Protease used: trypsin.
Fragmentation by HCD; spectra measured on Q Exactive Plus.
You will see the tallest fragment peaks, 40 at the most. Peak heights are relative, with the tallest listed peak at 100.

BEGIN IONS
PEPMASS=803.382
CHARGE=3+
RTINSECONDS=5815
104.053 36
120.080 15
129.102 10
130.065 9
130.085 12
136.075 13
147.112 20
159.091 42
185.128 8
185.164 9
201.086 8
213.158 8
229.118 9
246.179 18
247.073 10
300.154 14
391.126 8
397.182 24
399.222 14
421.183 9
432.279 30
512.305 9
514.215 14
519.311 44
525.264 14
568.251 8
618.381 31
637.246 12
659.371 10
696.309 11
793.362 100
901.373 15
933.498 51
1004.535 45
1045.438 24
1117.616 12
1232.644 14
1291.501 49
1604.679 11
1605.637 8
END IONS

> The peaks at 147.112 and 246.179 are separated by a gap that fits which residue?
The separation is 99.067, consistent with valine (V) at residue mass 99.068.

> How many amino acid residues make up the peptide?
23 residues in total.

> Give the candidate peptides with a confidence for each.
{"APVEQSSSDSGMDLAEWVSSVVK": 0.99}

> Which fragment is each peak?
933.498 is y8; 1291.501 is b13; 1004.535 is y9; 519.311 is y5; 159.091 is imm. W; 104.053 is imm. M; 618.381 is y6; 432.279 is y4; 1045.438 is b11; 147.112 is y1; 246.179 is y2; 1232.644 is y11; 525.264 is b5; 300.154 is internal-DLA; 1117.616 is y10; 130.085 is y1-NH3; 1604.679 is b16; 129.102 is y1-H2O; 247.073 is internal-MD; 229.118 is internal-VE; 185.128 is internal-LA; 391.126 is internal-DSGM; 201.086 is internal-AE

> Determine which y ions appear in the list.
y1, y2, y4, y5, y6, y8, y9, y10 and y11.

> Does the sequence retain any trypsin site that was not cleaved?
No.

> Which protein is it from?
Protein kinase domain-containing protein (Mp_7g09940, A0AAF6BXX8), residues 765 to 787; it is shared, with other genes numbering 1.